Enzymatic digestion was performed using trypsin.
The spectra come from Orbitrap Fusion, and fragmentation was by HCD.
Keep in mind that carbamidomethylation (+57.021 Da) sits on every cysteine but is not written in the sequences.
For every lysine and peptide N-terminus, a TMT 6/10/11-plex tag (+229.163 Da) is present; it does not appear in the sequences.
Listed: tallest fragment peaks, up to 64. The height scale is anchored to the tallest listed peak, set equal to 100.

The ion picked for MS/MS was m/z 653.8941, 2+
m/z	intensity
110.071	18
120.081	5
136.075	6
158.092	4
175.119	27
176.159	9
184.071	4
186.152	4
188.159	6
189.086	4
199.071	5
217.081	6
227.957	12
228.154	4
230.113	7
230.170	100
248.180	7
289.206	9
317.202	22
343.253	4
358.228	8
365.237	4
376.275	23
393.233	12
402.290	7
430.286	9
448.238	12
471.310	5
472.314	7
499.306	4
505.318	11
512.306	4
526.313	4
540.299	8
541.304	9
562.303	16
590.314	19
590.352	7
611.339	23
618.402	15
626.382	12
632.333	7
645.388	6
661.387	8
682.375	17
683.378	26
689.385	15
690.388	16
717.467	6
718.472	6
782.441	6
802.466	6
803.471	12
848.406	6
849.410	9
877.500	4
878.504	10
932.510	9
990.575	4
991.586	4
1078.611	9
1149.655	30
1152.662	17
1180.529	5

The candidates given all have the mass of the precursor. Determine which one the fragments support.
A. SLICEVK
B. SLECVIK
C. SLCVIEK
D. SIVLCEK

Select C (SLCVIEK). b and y ions that find a matching peak: 5 for A, 5 for B, 11 for C and 7 for D.

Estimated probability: 0.99
Fragment ions:
cleaved tag	230.170
a1	289.206
b1	317.202
y1	376.275
a2	402.290
b2	430.286
y2	505.318
b3	590.314
y3	618.402
a4	661.387
b4	689.385
y4	717.467
b5	802.466
y5	877.500
y6	990.575
y6 isotope	991.586